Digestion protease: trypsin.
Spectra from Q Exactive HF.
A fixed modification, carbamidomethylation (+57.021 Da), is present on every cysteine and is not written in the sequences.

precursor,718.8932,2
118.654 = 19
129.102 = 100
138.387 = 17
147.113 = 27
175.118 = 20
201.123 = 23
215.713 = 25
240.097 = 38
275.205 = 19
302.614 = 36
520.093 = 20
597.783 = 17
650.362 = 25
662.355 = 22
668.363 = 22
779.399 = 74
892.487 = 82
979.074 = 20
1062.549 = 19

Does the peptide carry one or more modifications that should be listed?
None to report.

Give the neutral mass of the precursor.
Mass (neutral) 1435.772 Da, computed as (m/z − 1.00728) × 2.

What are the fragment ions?
- 175.118: y1
- 201.123: b2
- 650.362: y6
- 662.355: y12^2
- 779.399: y7
- 892.487: y8

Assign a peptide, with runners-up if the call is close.
LSSEKIEFATVGR, probability 99%

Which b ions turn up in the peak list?
b2.

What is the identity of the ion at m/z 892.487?
The ion observed at m/z 892.487 is y8. It represents the last 8 residues (IEFATVGR), charge 1+.